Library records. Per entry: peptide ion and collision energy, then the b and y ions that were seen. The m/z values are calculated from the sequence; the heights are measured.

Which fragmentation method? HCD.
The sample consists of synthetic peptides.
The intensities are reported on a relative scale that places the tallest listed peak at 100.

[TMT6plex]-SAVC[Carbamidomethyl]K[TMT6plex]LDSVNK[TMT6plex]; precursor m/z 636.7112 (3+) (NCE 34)
317.202 / 12 <b1>
376.276 / 20 <y1>
388.239 / 11 <b2>
487.308 / 12 <b3>
490.319 / 15 <y2>
502.802 / 13 <b5²⁺>
559.344 / 9 <b6²⁺>
589.387 / 4 <y3>
616.857 / 100 <b7²⁺>
647.338 / 4 <b4>
660.373 / 9 <b8²⁺>
676.419 / 48 <y4>
709.908 / 6 <b9²⁺>
711.413 / 12 <y8²⁺>
760.947 / 6 <y9²⁺>
766.929 / 6 <b10²⁺>
791.446 / 11 <y5>
796.466 / 6 <y10²⁺>
904.530 / 4 <y6>
1117.680 / 10 <b6>
1232.707 / 2 <b7>

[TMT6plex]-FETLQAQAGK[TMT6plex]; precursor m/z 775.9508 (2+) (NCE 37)
376.276 / 65 <y1>
377.239 / 60 <b1>
433.297 / 82 <y2>
504.334 / 78 <y3>
506.281 / 90 <b2>
607.329 / 100 <b3>
632.393 / 55 <y4>
703.430 / 84 <y5>
720.413 / 62 <b4>
831.489 / 38 <y6>
848.472 / 83 <b5>
919.509 / 45 <b6>
944.573 / 15 <y7>
1045.620 / 29 <y8>
1047.567 / 36 <b7>
1118.604 / 16 <b8>
1174.663 / 26 <y9>
1175.626 / 15 <b9>

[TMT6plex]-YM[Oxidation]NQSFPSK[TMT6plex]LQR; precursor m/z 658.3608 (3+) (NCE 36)
175.119 / 76 <y1>
303.178 / 8 <y2>
387.263 / 7 <y4²⁺>
393.234 / 37 <b1>
416.262 / 12 <y3>
430.779 / 2 <y5²⁺>
479.306 / 61 <y6²⁺>
540.269 / 12 <b2>
552.840 / 27 <y7²⁺>
596.356 / 15 <y8²⁺>
654.312 / 15 <b3>
660.385 / 10 <y9²⁺>
717.407 / 27 <y10²⁺>
779.410 / 8 <b9²⁺>
782.370 / 10 <b4>
790.924 / 8 <y11²⁺>
835.952 / 5 <b10²⁺>
860.552 / 10 <y5>
899.982 / 15 <b11²⁺>
957.604 / 100 <y6>
1016.471 / 8 <b6>
1104.673 / 20 <y7>
1191.705 / 19 <y8>
1319.763 / 5 <y9>
1433.806 / 3 <y10>

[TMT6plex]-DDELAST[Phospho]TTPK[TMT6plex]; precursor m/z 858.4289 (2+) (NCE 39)
345.197 / 18 <b1>
376.276 / 26 <y1>
460.224 / 53 <b2>
473.328 / 100 <y2>
574.376 / 10 <y3>
589.267 / 49 <b3>
675.424 / 10 <y4>
702.351 / 39 <b4>
773.388 / 36 <b5>
860.420 / 8 <b6>
943.470 / 11 <y6>